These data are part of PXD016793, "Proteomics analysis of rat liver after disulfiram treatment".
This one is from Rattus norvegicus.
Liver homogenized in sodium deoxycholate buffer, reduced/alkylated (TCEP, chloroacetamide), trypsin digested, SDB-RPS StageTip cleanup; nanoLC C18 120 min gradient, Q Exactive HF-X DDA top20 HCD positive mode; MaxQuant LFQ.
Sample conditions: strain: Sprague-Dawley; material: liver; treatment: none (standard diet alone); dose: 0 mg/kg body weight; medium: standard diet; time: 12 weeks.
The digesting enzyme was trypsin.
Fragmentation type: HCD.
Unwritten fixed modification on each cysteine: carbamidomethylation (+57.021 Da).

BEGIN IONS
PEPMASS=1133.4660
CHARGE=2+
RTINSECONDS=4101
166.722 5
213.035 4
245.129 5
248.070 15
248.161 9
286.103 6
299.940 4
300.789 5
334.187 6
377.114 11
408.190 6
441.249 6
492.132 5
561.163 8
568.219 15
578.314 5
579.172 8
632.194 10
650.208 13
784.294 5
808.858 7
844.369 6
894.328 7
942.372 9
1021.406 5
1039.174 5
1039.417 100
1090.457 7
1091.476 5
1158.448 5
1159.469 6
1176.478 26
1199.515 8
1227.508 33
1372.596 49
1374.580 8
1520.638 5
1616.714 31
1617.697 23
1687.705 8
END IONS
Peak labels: internal-PF (245.129); b2+ (248.070); y2+ (248.161); internal-PVH (334.187); b3+ (377.114); y3+ (408.190); internal-PFPV (441.249); b5-H2O+ (561.163); y4+ (568.219); b5+ (579.172); b6-H2O+ (632.194); b6+ (650.208); y6+ (784.294); y14++ (808.858); y15++ (844.369); b8+ (894.328); y8+ (942.372); y9-H2O+ (1021.406); y9+ (1039.417); b10+ (1090.457); y10-H2O+ (1158.448); y10+ (1176.478); a11+ (1199.515); b11+ (1227.508); y12+ (1372.596); y14+ (1616.714)
Match: SCESDAPFPVHPGTSECCTK
Confidence: secure, 99%
Mods: only the fixed ones
Elemental formula: C92H140N26O35S3
Calculated monoisotopic mass: 2264.9137 Da
Precursor error: +1.7 ppm
Backbone bonds with an ion: 12 of 19
From protein: Vitamin D-binding protein (Gc, P04276)
Location: 95-114
Protein's organism: Rattus norvegicus
Measured neutral mass: 2264.917 Da